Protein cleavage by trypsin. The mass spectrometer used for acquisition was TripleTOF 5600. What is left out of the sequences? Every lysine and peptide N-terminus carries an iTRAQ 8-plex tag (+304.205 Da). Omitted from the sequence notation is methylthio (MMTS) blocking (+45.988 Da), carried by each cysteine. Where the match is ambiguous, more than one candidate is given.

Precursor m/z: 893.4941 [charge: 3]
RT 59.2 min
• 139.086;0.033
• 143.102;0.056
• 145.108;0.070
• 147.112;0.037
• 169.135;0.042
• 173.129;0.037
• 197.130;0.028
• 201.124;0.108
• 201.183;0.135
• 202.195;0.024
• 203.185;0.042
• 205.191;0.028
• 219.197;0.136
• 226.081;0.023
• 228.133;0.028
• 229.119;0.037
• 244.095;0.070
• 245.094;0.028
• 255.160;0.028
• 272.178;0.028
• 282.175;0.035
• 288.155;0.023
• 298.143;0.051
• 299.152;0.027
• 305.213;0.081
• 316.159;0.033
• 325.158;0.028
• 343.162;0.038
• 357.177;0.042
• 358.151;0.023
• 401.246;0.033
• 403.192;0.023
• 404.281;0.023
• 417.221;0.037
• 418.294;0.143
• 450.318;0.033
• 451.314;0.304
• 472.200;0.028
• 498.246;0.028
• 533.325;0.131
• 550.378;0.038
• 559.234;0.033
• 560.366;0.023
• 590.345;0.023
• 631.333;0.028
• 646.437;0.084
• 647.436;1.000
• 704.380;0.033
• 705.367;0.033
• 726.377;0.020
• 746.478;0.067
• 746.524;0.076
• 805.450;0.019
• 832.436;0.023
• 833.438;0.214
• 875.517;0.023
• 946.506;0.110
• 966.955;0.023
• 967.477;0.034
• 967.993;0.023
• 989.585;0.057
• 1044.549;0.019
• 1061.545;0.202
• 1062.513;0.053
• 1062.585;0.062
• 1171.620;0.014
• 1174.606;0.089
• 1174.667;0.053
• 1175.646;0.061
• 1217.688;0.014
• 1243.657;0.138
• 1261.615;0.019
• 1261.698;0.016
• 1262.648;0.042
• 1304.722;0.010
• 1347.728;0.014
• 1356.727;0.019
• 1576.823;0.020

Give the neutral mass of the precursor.
2677.460 Da [(m/z − 1.00728) × 3].

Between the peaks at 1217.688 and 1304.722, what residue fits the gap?
The residue mass of serine (S) is 87.032, which matches the gap of 87.034.

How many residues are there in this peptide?
Its length is 19 residues.

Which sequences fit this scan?
LDGNELDLSLSDLNEVPVK, 0.99

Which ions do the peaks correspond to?
int LS = 201.124; int LN = 228.133; int SLS = 288.155; cleaved tag = 305.213; b1+ = 418.294; y1+ = 451.314; int NELD = 472.200; b2+ = 533.325; y2+ = 550.378; b3+ = 590.345; y3+ = 647.436; b4+ = 704.380; b5+ = 833.438; b6+ = 946.506; y6+ = 989.585; b7+ = 1061.545; b8+ = 1174.606; y8+ = 1217.688; b9-H2O+ = 1243.657; y9+ = 1304.722; b10-H2O+ = 1356.727; b12+ = 1576.823

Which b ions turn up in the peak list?
b1, b2, b3, b4, b5, b6, b7, b8 and b12.

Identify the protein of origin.
Leucine-rich repeat-containing protein 59 (LRRC59, Q96AG4), residues 15 to 33.

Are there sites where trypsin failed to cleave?
No site was missed.